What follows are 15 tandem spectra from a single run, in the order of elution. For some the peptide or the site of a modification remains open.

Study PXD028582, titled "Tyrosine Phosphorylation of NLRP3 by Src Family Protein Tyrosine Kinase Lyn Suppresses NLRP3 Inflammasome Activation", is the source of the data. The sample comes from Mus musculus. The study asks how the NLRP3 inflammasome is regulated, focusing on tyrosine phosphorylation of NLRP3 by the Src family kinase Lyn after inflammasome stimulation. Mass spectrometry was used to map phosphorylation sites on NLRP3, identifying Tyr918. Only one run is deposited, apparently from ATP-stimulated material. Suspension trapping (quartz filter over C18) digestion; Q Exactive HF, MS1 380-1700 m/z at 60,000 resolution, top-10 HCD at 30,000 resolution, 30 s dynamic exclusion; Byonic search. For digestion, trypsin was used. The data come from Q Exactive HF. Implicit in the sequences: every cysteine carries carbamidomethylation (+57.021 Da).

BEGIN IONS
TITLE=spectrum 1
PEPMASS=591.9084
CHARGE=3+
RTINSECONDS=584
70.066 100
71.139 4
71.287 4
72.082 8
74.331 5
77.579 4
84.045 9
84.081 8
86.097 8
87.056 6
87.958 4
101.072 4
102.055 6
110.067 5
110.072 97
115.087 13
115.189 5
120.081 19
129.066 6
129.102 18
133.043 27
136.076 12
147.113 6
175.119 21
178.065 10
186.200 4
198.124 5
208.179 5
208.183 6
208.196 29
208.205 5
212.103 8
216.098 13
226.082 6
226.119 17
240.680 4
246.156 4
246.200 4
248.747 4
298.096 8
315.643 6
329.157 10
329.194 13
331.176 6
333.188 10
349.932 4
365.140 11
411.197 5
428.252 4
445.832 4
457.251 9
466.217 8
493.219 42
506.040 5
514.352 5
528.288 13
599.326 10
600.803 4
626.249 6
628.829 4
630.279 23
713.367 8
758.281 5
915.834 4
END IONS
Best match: DGRHCCPGGFHCSAR
Confidence: 0.99
Error: -0.5 ppm
Neutral mass: 1772.703 Da
Order not fixed by the main ion series: D1-R3, C6-F10
Ions assigned:
imm(P): 70.066
imm(H): 110.072
imm(F): 120.081
imm(C(cam)): 133.043
y1+: 175.119
internal-PGG: 212.103
y2+: 246.156
internal-HC: 298.096
y5++: 315.643
b3+: 329.157
y3+: 333.188
b4+: 466.217
y4+: 493.219
b5+: 626.249
y5+: 630.279
Probable co-eluting peptide: NEPQNAAGAPGR, 2+, precursor 591.29. Ions: y3+ 329.194, y5+ 457.251, y6+ 528.288, y7+ 599.326, y8+ 713.367

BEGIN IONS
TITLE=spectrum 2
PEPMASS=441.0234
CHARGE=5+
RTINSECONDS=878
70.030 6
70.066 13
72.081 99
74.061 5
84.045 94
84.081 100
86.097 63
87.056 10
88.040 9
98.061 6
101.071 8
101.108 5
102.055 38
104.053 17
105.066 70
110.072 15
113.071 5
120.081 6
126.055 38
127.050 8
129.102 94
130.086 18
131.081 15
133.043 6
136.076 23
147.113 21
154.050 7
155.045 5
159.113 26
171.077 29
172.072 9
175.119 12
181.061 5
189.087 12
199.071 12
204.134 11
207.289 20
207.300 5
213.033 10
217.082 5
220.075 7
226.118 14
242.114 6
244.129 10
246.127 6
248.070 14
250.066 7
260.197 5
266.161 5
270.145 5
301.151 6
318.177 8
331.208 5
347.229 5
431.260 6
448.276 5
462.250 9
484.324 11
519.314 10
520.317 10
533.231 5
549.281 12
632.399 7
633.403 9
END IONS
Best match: ESESVDKVMDQKEHKLNGK
Confidence: 0.90
Error: +0.6 ppm
Neutral mass: 2200.081 Da
Order not fixed by the main ion series: E1-S2, E3-K15
Ions assigned:
imm(V): 72.081
y1++: 74.061
imm(E-H2O): 84.045
imm(K-NH3): 84.081
imm(L/I): 86.097
imm(N): 87.056
imm(D): 88.040
imm(Q): 101.071
imm(K): 101.108
a1+: 102.055
imm(M): 104.053
imm(H): 110.072
y1-H2O+: 129.102
y1-NH3+: 130.086
y1+: 147.113
a2+: 189.087
b2-H2O+: 199.071
y2+: 204.134
b2+: 217.082
y3-NH3+: 301.151
y3+: 318.177
y4+: 431.260
Probable co-eluting peptide: SCIATSIK, 2+, precursor 440.23. Ions: b2+ 248.070, y2+ 260.197, y3+ 347.229, y4+ 448.276, y5+ 519.314, y6+ 632.399

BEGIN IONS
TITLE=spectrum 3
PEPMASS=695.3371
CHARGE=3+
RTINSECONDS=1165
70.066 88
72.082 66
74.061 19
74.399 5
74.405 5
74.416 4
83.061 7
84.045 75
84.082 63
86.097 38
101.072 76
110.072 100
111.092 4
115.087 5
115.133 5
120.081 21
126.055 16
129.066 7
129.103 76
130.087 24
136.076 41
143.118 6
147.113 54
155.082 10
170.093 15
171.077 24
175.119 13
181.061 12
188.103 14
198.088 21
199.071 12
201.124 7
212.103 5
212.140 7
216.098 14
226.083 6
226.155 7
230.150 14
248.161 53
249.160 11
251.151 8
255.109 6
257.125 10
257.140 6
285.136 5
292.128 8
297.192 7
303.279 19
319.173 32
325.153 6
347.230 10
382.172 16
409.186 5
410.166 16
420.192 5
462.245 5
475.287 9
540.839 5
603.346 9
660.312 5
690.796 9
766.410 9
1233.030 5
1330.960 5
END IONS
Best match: QSGPGLHNQDHFYQQVTK
Confidence: 0.90
Error: +1.1 ppm
Neutral mass: 2082.989 Da
Order not fixed by the main ion series: Q1-S2, G3-F12
Ions assigned:
imm(P): 70.066
imm(V): 72.082
y1++: 74.061
imm(Q-NH3): 84.045
imm(K-NH3): 84.082
imm(L/I): 86.097
a1+: 101.072
imm(H): 110.072
imm(F): 120.081
y1-H2O+: 129.103
y1-NH3+: 130.087
imm(Y): 136.076
y1+: 147.113
internal-GP: 155.082
a2+: 188.103
b2-H2O+: 198.088
b2-NH3+: 199.071
internal-VT: 201.124
internal-GPG: 212.103
b2+: 216.098
y2-H2O+: 230.150
y2+: 248.161
internal-LH: 251.151
b3-H2O+: 255.109
internal-QQ: 257.125
internal-HF-CO: 257.140
internal-HF: 285.136
internal-YQ: 292.128
y3+: 347.230
b5-H2O+: 409.186
b5-NH3+: 410.166
y4+: 475.287
y5+: 603.346
b7-NH3+: 660.312
y6+: 766.410

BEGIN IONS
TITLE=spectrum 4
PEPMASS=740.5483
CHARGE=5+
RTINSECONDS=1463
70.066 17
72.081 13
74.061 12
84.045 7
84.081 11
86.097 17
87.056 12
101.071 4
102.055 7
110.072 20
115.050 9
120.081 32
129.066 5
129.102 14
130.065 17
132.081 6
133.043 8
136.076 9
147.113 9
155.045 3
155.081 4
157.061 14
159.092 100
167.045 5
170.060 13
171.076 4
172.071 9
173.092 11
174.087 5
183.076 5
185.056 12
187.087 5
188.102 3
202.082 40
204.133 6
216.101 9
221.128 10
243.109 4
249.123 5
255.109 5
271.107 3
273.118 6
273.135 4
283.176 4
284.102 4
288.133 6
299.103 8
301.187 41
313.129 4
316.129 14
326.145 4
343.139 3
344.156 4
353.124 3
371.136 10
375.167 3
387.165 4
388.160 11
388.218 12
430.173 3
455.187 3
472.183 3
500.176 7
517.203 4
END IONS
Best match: SNWEAGNTFTCSVLHEGLHNHHTEKSLSHSPGK
Confidence: 0.60
Neutral mass: 3697.705 Da
Ions assigned:
imm(P): 70.066
imm(V): 72.081
y1++: 74.061
imm(E-H2O): 84.045
imm(K-NH3): 84.081
imm(L/I): 86.097
imm(N): 87.056
internal-AG-CO: 101.071
imm(E): 102.055
imm(H): 110.072
imm(F): 120.081
internal-AG: 129.066
y1-H2O+: 129.102
imm(C(cam)): 133.043
y1+: 147.113
internal-PG: 155.081
imm(W): 159.092
internal-GN: 172.071
a2+: 174.087
b2-NH3+: 185.056
b2+: 202.082
y2+: 204.133
internal-TF-CO: 221.128
internal-AGN: 243.109
internal-TF: 249.123
internal-GNT-H2O: 255.109
internal-GNT: 273.118
y3-H2O+: 283.176
internal-WE-CO: 288.133
y3+: 301.187
internal-WE: 316.129
internal-AGNT: 344.156
b3-NH3+: 371.136
internal-WEA: 387.165
b3+: 388.160
y4+: 388.218
internal-NWE: 430.173
b4-NH3+: 500.176
b4+: 517.203

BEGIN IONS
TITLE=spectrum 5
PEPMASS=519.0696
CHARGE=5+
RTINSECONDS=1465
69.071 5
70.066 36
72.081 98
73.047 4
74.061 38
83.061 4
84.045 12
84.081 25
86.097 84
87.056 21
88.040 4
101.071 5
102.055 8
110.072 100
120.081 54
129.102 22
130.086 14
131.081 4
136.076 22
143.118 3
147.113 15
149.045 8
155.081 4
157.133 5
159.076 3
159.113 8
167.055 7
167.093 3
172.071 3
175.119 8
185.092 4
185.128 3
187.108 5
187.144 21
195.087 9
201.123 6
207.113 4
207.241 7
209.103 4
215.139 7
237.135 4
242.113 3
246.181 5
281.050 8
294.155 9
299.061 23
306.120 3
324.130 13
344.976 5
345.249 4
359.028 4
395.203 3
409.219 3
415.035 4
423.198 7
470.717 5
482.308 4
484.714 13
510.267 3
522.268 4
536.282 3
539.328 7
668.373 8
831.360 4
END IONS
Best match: FSTHESAAHAIVSVNGTTIEGHVVK
Confidence: 0.90
Error: -0.9 ppm
Neutral mass: 2590.312 Da
Order not fixed by the main ion series: F1-A8, A10-I19
Ions assigned:
imm(V): 72.081
y1++: 74.061
imm(E-H2O): 84.045
imm(K-NH3): 84.081
imm(L/I): 86.097
imm(N): 87.056
imm(E): 102.055
imm(H): 110.072
imm(F): 120.081
y1-H2O+: 129.102
y1-NH3+: 130.086
internal-SA-CO: 131.081
y1+: 147.113
internal-AI-CO: 157.133
internal-SA: 159.076
internal-VS-CO: 159.113
internal-GH-CO: 167.093
internal-NG: 172.071
internal-AI: 185.128
internal-VS: 187.108
internal-TI-CO: 187.144
internal-GH: 195.087
a2+: 207.113
internal-AH: 209.103
internal-TI: 215.139
internal-HV: 237.135
y2+: 246.181
internal-GHV: 294.155
internal-EGH-H2O: 306.120
internal-EGH: 324.130
y3+: 345.249
internal-EGHV: 423.198
y4+: 482.308
b9++: 484.714
y5+: 539.328
y6+: 668.373
b8+: 831.360

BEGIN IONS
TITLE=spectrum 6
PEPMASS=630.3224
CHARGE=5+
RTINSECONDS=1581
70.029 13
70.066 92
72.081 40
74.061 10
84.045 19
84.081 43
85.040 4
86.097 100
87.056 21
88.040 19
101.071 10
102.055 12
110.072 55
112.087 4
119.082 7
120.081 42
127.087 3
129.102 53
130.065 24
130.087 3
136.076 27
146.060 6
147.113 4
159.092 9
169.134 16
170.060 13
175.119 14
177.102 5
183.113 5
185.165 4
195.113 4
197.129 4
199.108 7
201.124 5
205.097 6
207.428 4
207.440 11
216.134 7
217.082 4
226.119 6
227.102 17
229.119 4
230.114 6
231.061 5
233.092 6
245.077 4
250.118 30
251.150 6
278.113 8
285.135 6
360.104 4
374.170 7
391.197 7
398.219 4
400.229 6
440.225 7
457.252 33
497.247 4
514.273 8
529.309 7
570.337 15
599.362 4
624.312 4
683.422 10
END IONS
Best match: RKDNLNDDEVDSKTQPVPEFHLLPGQR
Confidence: 0.60
Neutral mass: 3146.576 Da
Ions assigned:
imm(P): 70.066
imm(V): 72.081
imm(T): 74.061
imm(E-H2O): 84.045
imm(K-NH3): 84.081
imm(L/I): 86.097
imm(N): 87.056
imm(D): 88.040
imm(Q): 101.071
imm(E): 102.055
imm(H): 110.072
imm(R-NH3): 112.087
imm(F): 120.081
internal-PV-CO: 169.134
y1+: 175.119
internal-PV: 197.129
internal-PE-CO: 199.108
internal-EV-CO: 201.124
internal-SK: 216.134
internal-DE-CO: 217.082
internal-QP: 226.119
internal-PE: 227.102
internal-EV: 229.119
internal-TQ: 230.114
internal-DD: 231.061
internal-DE: 245.077
internal-HL: 251.150
internal-FH: 285.135
internal-DDE: 360.104
internal-PEF: 374.170
internal-FHL: 398.219
b3+: 400.229
y4-NH3+: 440.225
y4+: 457.252
b4-NH3+: 497.247
b4+: 514.273
y5+: 570.337
internal-PEFHL: 624.312
y6+: 683.422

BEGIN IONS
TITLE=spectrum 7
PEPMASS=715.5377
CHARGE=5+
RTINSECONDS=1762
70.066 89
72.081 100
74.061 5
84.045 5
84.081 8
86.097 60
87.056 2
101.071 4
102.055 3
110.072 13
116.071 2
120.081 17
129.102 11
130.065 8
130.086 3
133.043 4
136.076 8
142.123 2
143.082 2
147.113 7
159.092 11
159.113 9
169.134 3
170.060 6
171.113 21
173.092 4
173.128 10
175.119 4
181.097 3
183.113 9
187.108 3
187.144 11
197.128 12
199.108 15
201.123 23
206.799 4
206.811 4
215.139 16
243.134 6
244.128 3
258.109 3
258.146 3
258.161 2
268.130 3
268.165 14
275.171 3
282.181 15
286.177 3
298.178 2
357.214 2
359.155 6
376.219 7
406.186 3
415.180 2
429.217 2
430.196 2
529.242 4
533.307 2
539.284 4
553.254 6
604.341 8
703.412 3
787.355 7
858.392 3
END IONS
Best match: LSVPTSEWQRGDVFTCSVM[+15.9949]HEALHNHYTQK
Confidence: 0.60
Neutral mass: 3572.652 Da
Ions assigned:
imm(P): 70.066
imm(V): 72.081
y1++: 74.061
imm(E-H2O): 84.045
imm(K-NH3): 84.081
imm(L/I): 86.097
imm(N): 87.056
imm(Q): 101.071
imm(E): 102.055
imm(H): 110.072
imm(F): 120.081
y1-H2O+: 129.102
y1-NH3+: 130.086
imm(C(cam)): 133.043
imm(Y): 136.076
y1+: 147.113
imm(W): 159.092
internal-SV-CO: 159.113
internal-VP-CO: 169.134
internal-PT-CO: 171.113
a2+: 173.128
internal-PT-H2O: 181.097
b2-H2O+: 183.113
internal-SV: 187.108
internal-VP: 197.128
internal-PT: 199.108
b2+: 201.123
y2-NH3+: 258.146
y2+: 275.171
b3-H2O+: 282.181
internal-VPT: 298.178
y3+: 376.219
internal-PTSE: 415.180
y4+: 539.284

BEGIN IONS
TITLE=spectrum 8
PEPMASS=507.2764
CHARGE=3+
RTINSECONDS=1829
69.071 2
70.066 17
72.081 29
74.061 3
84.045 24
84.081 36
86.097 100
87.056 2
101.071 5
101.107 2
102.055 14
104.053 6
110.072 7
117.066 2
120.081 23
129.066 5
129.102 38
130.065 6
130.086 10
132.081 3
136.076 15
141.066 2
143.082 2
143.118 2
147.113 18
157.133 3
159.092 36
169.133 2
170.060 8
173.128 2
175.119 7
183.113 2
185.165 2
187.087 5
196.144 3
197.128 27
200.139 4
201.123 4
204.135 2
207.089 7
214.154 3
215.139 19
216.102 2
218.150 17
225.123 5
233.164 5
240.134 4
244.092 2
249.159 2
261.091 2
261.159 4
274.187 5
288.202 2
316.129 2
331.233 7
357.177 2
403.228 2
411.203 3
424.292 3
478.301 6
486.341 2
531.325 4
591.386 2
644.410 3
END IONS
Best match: ELWEKDQLFIAK
Confidence: 0.90
Error: -0.6 ppm
Neutral mass: 1518.807 Da
Order not fixed by the main ion series: E1-Q7
Ions assigned:
y1++: 74.061
imm(E-H2O): 84.045
imm(K-NH3): 84.081
imm(L/I): 86.097
imm(Q): 101.071
imm(K): 101.107
a1+: 102.055
imm(F): 120.081
y1-H2O+: 129.102
y1-NH3+: 130.086
y1+: 147.113
imm(W): 159.092
y2-H2O+: 200.139
y2-NH3+: 201.123
a2+: 215.139
y2+: 218.150
b2-H2O+: 225.123
internal-LF-CO: 233.164
internal-DQ: 244.092
internal-LF: 261.159
internal-WE: 316.129
y3+: 331.233
internal-DQL: 357.177
b3-H2O+: 411.203
y4+: 478.301
y5+: 591.386

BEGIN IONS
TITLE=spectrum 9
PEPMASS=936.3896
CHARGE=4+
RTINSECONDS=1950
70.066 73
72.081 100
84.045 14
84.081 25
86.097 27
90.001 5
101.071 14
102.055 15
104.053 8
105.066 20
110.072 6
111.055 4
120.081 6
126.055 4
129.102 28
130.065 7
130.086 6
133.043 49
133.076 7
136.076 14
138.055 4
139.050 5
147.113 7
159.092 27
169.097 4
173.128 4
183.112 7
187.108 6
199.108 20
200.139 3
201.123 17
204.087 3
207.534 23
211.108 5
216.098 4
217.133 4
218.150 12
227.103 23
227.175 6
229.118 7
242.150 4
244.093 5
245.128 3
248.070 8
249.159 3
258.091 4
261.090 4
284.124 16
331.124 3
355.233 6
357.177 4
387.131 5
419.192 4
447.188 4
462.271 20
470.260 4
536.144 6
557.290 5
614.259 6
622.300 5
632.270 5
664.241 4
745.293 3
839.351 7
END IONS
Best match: EVKCDMEVSCPEGYTCCRLNTGAWGCCPFAK
Confidence: 0.90
Error: +0.6 ppm
Neutral mass: 3741.529 Da
Order not fixed by the main ion series: E1-V2, K3-D5, M6-W24, G25-C26
Ions assigned:
imm(P): 70.066
imm(V): 72.081
imm(E-H2O): 84.045
imm(K-NH3): 84.081
imm(L/I): 86.097
a1+: 102.055
imm(M): 104.053
imm(F): 120.081
y1-H2O+: 129.102
y1-NH3+: 130.086
imm(C(cam)): 133.043
imm(Y): 136.076
y1+: 147.113
imm(W): 159.092
internal-VS-H2O: 169.097
y3++: 183.112
internal-VS: 187.108
internal-PE-CO: 199.108
y2-H2O+: 200.139
a2+: 201.123
b2-H2O+: 211.108
internal-NT: 216.098
internal-PF-CO: 217.133
y2+: 218.150
internal-PE: 227.103
b2+: 229.118
internal-PF: 245.128
internal-SC: 248.070
internal-CP: 258.091
internal-ME: 261.090
internal-PEG: 284.124
internal-CPE: 387.131
internal-MEVS: 447.188
y4+: 462.271
internal-CDME: 536.144
b5-H2O+: 614.259
y5+: 622.300
b5+: 632.270
b6-H2O+: 745.293
y7+: 839.351

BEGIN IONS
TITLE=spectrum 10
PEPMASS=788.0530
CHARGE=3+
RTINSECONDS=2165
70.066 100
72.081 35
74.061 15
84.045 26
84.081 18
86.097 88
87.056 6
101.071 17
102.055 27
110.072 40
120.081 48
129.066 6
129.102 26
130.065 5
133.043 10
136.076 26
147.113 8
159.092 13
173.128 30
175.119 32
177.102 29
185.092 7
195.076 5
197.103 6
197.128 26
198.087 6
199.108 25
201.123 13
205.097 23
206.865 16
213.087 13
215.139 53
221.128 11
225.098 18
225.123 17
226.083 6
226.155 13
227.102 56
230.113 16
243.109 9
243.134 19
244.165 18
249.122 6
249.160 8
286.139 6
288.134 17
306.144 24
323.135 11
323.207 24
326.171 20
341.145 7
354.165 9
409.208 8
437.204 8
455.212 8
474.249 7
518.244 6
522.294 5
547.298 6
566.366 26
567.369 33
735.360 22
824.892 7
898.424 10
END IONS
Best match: ELETQISELQEDLESERASR
Confidence: 0.60
Neutral mass: 2361.137 Da
Ions assigned:
imm(T): 74.061
imm(E-H2O): 84.045
imm(L/I): 86.097
imm(Q): 101.071
a1+: 102.055
y1+: 175.119
a2+: 215.139
b2-H2O+: 225.123
b2+: 243.134
b3-H2O+: 354.165
b4-H2O+: 455.212
y8++: 474.249
y14++: 824.892

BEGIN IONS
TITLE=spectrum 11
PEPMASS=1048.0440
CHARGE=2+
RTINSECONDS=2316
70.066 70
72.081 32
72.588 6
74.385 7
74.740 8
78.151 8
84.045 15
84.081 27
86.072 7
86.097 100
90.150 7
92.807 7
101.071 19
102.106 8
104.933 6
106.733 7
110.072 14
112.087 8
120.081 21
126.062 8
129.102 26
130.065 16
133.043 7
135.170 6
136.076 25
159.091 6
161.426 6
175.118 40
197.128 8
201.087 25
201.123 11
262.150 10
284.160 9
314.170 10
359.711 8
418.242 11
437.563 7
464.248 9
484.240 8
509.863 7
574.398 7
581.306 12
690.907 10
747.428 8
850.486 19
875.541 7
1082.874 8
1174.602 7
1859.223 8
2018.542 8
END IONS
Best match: AEISM[+15.9949]LEGAVLDIRYGVSR
Confidence: 0.90
Error: -2.1 ppm
Neutral mass: 2094.073 Da
Order not fixed by the main ion series: A1-E2, S4-D12, I13-R14, G16-V17
Ions assigned:
imm(V): 72.081
imm(E-H2O): 84.045
imm(L/I): 86.097
imm(R-NH3): 112.087
imm(Y): 136.076
y1+: 175.118
b2+: 201.087
y2+: 262.150
b3+: 314.170
y4+: 418.242
b5-CH4SO+: 484.240
y5+: 581.306
y7+: 850.486

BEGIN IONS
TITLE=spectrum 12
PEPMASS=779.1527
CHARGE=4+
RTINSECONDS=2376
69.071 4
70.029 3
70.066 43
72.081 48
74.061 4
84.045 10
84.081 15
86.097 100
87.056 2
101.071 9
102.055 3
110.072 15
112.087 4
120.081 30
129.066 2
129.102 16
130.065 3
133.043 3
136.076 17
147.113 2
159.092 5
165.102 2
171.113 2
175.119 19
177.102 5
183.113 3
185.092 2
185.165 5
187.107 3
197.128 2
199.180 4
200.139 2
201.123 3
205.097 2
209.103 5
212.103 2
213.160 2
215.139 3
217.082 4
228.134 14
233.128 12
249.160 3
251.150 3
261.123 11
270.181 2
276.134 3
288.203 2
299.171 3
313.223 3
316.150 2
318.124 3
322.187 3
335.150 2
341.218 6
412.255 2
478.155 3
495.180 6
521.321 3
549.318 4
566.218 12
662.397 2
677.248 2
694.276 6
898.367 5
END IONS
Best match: AGVLAHLEEERDLKITDVIIGFQACCR
Confidence: 0.90
Error: +0.6 ppm
Neutral mass: 3112.582 Da
Order not fixed by the main ion series: A1-G2, E8-I20, G21-F22
Ions assigned:
imm(V): 72.081
imm(T): 74.061
imm(E-H2O): 84.045
imm(K-NH3): 84.081
imm(L/I): 86.097
a2+: 101.071
imm(E): 102.055
imm(H): 110.072
imm(R-NH3): 112.087
imm(F): 120.081
b2+: 129.066
imm(C(cam)): 133.043
internal-IG: 171.113
y1+: 175.119
internal-GF-CO: 177.102
internal-VL-CO: 185.165
internal-IT-H2O: 197.128
a3+: 200.139
internal-GF: 205.097
internal-AH: 209.103
internal-VL: 213.160
internal-IT: 215.139
internal-TD: 217.082
b3+: 228.134
internal-HL: 251.150
internal-GVL: 270.181
internal-FQ: 276.134
a4+: 313.223
internal-TDV: 316.150
y2-NH3+: 318.124
internal-LAH: 322.187
y2+: 335.150
b4+: 341.218
b5+: 412.255
y3-NH3+: 478.155
y3+: 495.180
a6+: 521.321
b6+: 549.318
y4+: 566.218
b7+: 662.397
y5-NH3+: 677.248
y5+: 694.276
y7+: 898.367

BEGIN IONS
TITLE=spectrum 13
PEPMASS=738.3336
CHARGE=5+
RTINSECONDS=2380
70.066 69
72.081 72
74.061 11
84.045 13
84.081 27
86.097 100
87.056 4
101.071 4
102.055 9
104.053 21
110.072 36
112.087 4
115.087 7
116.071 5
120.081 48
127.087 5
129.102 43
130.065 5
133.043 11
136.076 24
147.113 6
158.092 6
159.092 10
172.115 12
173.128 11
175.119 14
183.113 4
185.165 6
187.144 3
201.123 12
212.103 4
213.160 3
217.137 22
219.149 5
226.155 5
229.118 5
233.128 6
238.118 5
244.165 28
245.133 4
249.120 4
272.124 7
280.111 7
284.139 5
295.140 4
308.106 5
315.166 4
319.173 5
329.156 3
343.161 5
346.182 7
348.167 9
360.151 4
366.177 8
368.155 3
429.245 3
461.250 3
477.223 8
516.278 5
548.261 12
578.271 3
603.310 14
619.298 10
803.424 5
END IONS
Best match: MITEHTSNDPYCFVEFYEHRDAAAALAAMNGR
Confidence: 0.60
Neutral mass: 3686.632 Da
Ions assigned:
imm(P): 70.066
imm(V): 72.081
imm(T): 74.061
imm(E-H2O): 84.045
imm(L/I): 86.097
imm(N): 87.056
imm(E): 102.055
imm(M): 104.053
imm(H): 110.072
imm(R-NH3): 112.087
imm(F): 120.081
imm(C(cam)): 133.043
imm(Y): 136.076
y1-NH3+: 158.092
y1+: 175.119
internal-VE-CO: 201.123
a2+: 217.137
internal-VE: 229.118
b2+: 245.133
internal-CF-CO: 280.111
internal-CF: 308.106
y3-NH3+: 329.156
b3+: 346.182
b6-H2O++: 348.167
internal-TEH: 368.155
y4+: 477.223
y5+: 548.261
y6+: 619.298
y8+: 803.424

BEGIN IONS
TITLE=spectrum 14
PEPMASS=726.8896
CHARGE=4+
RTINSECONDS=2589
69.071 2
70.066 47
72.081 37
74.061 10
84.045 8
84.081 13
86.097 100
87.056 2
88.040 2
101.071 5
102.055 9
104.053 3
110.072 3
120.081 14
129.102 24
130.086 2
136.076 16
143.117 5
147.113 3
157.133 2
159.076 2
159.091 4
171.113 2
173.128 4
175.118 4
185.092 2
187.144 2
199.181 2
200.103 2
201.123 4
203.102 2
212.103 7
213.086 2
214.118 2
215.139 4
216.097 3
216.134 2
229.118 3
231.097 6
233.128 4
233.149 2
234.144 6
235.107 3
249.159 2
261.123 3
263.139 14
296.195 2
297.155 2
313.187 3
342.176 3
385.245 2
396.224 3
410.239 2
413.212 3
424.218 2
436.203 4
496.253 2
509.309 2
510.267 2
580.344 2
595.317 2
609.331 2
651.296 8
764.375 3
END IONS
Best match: TELADKVTKLQVELDSVTGLLSQSDSK
Confidence: 0.60
Neutral mass: 2903.529 Da
Ions assigned:
imm(V): 72.081
y1++: 74.061
imm(E-H2O): 84.045
imm(K-NH3): 84.081
imm(L/I): 86.097
imm(D): 88.040
imm(Q): 101.071
imm(E): 102.055
y1-H2O+: 129.102
y1-NH3+: 130.086
internal-GL-CO: 143.117
y1+: 147.113
internal-TG: 159.076
internal-GL: 171.113
internal-VT-CO: 173.128
internal-VT: 201.123
a2+: 203.102
b2-H2O+: 213.086
internal-SQ: 216.097
y2-H2O+: 216.134
internal-VE: 229.118
b2+: 231.097
y2+: 234.144
internal-TGLL: 385.245
y4+: 436.203
y6+: 651.296
y7+: 764.375

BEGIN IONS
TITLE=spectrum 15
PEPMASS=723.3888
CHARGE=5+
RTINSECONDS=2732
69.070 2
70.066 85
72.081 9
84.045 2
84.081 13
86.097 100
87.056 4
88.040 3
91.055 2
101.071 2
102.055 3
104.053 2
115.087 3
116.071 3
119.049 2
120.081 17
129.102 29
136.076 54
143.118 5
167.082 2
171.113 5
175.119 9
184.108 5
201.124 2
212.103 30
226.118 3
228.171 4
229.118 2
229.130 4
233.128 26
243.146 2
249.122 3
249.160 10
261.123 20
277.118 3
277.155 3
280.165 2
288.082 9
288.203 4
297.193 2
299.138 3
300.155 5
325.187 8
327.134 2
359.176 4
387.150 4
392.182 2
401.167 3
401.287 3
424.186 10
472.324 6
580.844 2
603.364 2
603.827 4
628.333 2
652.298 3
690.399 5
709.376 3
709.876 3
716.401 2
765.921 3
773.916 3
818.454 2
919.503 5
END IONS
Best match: NKKFELGLEFPNLPYYIDGDVKLTQSMAIIR
Confidence: 0.99
Error: +0.4 ppm
Neutral mass: 3611.908 Da
Order not fixed by the main ion series: N1-K2, K3-F10, P11-N12, P14-I17, G19-V21, K22-L23
Ions assigned:
imm(P): 70.066
imm(V): 72.081
imm(E-H2O): 84.045
imm(K-NH3): 84.081
imm(L/I): 86.097
a1+: 87.056
imm(D): 88.040
imm(Q): 101.071
imm(E): 102.055
imm(M): 104.053
imm(F): 120.081
imm(Y): 136.076
internal-LG-CO: 143.118
internal-LG: 171.113
y1+: 175.119
internal-PN-CO: 184.108
internal-ID-CO: 201.124
internal-PN: 212.103
b2-NH3+: 226.118
internal-VK: 228.171
internal-ID: 229.118
internal-PY-CO: 233.128
b2+: 243.146
internal-FE-CO: 249.122
internal-YI-CO: 249.160
internal-PY: 261.123
internal-FE: 277.118
internal-YI: 277.155
internal-DGD: 288.082
y2+: 288.203
internal-YY-CO: 299.138
internal-ELG: 300.155
internal-PNL: 325.187
internal-YY: 327.134
internal-DGDV: 387.150
internal-YID: 392.182
internal-IDGD: 401.167
y3+: 401.287
internal-PYY: 424.186
y4+: 472.324
y10++: 580.844
y5+: 603.364
b10++: 603.827
internal-PYYID: 652.298
y6+: 690.399
b12++: 709.376
b12++ M+1: 709.876
y13++: 716.401
b13++: 765.921
y14++: 773.916
y7+: 818.454
y8+: 919.503